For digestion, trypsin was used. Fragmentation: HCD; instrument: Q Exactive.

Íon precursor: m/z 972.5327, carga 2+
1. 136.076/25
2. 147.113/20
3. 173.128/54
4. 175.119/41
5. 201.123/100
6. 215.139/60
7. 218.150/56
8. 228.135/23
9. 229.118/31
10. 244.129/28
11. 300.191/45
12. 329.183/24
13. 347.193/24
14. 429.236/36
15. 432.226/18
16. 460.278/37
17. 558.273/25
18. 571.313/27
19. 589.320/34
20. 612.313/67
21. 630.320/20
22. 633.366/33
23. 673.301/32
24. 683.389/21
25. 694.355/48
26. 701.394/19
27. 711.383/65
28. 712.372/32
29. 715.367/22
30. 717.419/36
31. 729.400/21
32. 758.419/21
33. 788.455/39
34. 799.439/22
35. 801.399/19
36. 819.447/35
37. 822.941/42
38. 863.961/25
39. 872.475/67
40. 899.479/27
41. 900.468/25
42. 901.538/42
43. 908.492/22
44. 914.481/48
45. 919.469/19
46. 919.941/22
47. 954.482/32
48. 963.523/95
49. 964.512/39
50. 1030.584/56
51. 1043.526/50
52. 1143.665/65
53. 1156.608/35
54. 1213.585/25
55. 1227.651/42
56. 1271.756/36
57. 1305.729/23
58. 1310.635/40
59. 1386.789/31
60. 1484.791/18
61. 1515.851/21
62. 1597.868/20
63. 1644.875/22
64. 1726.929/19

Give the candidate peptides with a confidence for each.
SLVEEDKLELAKELEAK 0.99

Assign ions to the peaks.
147.113 = y_1, 173.128 = a_2, 201.123 = b_2, 218.150 = y_2, 229.118 = internal VE, 244.129 = internal DK, 300.191 = b_3, 329.183 = y_3-H2O, 347.193 = y_3, 429.236 = b_4, 460.278 = y_4, 558.273 = b_5, 571.313 = y_5-H2O, 589.320 = y_5, 673.301 = b_6, 717.419 = y_6, 758.419 = y_13^2, 788.455 = y_7, 799.439 = b_14^2, 801.399 = b_7, 822.941 = y_14^2, 863.961 = b_15^2, 872.475 = y_15^2, 899.479 = b_16^2, 901.538 = y_8, 914.481 = b_8, 963.523 = parent-H2O^2, 1030.584 = y_9, 1043.526 = b_9, 1143.665 = y_10, 1156.608 = b_10, 1227.651 = b_11, 1271.756 = y_11, 1386.789 = y_12, 1484.791 = b_13, 1597.868 = b_14, 1644.875 = y_14, 1726.929 = b_15

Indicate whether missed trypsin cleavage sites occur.
No cut occurred after K7 and K12, so the count is 2.